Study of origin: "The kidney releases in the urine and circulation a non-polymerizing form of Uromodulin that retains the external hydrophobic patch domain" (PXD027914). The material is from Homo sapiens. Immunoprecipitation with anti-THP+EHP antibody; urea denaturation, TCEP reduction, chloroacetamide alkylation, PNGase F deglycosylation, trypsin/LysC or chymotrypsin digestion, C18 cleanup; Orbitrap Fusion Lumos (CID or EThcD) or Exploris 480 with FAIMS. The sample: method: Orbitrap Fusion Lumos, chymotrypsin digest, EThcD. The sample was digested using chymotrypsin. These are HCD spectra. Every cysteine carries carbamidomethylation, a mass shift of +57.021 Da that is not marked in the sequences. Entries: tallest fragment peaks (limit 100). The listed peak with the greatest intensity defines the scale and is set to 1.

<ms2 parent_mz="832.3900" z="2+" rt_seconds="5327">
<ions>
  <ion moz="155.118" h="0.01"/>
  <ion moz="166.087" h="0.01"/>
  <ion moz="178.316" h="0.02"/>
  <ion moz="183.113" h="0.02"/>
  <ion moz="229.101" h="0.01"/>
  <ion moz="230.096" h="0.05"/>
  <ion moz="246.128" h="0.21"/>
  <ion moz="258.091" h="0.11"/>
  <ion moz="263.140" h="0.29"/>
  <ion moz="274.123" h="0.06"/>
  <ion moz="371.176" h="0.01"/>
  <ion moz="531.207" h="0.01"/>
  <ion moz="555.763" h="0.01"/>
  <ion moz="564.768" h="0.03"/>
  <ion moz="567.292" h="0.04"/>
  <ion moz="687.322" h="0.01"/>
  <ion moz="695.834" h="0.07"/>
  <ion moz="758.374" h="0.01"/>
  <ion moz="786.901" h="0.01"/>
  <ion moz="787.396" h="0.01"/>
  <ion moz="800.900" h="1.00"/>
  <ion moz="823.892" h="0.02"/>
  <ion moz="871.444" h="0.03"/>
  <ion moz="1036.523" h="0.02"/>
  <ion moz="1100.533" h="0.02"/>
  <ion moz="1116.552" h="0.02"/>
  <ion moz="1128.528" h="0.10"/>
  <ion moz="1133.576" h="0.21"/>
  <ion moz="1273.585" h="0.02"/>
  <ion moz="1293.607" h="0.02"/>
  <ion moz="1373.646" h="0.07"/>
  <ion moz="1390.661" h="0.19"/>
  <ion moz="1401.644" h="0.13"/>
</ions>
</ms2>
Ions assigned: 166.087 -> y1; 263.140 -> y2; 1036.523 -> y9; 1133.576 -> y10; 567.292 -> y10++; 1293.607 -> y11; 1390.661 -> y12; 695.834 -> y12++; 274.123 -> b2; 371.176 -> b3; 531.207 -> b4; 1273.585 -> b11; 1401.644 -> b12; 1116.552 -> y10-NH3; 1373.646 -> y12-NH3; 687.322 -> y12-NH3++; 246.128 -> a2; 230.096 -> internal PC-CO; 258.091 -> internal PC
Top hit: CLPCPPRFTGSQPF
Est. probability: 99%
Monoisotopic mass: 1662.7647 Da
Mass error: +0.5 ppm
Matched intensity: 55%
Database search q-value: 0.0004
Source protein: Thrombospondin-1 (THBS1, P07996)
Position in protein: 617-630
Species: Homo sapiens
Termini: one end was not made by the enzyme
Order not shown by the fragments: C1-L2, P6-S11